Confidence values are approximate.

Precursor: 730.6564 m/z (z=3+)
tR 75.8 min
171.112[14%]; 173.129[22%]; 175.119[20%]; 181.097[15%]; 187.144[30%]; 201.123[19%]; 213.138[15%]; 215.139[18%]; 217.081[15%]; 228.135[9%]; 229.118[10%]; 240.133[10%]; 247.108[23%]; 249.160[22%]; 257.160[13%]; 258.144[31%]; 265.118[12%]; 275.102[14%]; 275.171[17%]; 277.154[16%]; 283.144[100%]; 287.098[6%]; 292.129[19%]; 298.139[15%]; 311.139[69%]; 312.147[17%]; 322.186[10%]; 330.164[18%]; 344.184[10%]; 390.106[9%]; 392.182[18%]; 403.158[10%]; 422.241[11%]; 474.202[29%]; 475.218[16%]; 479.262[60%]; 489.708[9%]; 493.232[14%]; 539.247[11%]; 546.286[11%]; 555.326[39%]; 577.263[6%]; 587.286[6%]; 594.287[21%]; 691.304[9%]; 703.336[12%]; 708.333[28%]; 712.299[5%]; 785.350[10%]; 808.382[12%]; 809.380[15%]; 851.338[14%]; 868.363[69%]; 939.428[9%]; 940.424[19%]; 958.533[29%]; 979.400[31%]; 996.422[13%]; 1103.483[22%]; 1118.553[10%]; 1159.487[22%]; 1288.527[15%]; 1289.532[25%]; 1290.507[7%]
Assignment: YFYLDTVEYQC(cam)NDGFQK
ID confidence: confident, 99%
PTMs: carbamidomethylation on C11 | Cleavages seen: 12 of 16 | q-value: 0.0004 | Protein: Sushi, von Willebrand factor type A, EGF and pentraxin domain-containing protein 1 (DPMN_082738, A0A9D3Y9T2) | Protein's organism: Dreissena polymorpha | Observed mass: 2188.947 Da
Ion assignments: 275.171 (y2 +QK), 422.241 (y3 +F), 479.262 (y4 +G), 240.133 (y4^2), 594.287 (y5 +D), 708.333 (y6 +N), 868.363 (y7 +C(cam)), 996.422 (y8 +Q), 1159.487 (y9 +Y), 1288.527 (y10 +E), 940.424 (y15^2), 311.139 (b2 +YF), 474.202 (b3 +Y), 587.286 (b4 +L), 257.160 (y2-H2O), 258.144 (y2-NH3), 577.263 (y5-NH3), 691.304 (y6-NH3), 851.338 (y7-NH3), 979.400 (y8-NH3), 489.708 (y8-H2O^2), 785.350 (b6-H2O), 283.144 (a2), 173.129 (int(TV-CO)), 201.123 (int(TV)), 217.081 (int(DT)), 229.118 (int(LD)), 249.160 (int(YL-CO)), 277.154 (int(YL)), 287.098 (int(NDG)), 292.129 (int(YQ)), 330.164 (int(LDT)), 390.106 (int(C(cam)ND)), 392.182 (int(YLD)), 493.232 (int(YLDT)), 539.247 (int(FYLD))

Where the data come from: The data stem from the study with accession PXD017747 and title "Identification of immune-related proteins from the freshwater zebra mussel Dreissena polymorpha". Organism of origin: Dreissena polymorpha. The proteins had been digested by trypsin. Measured on Q Exactive HF.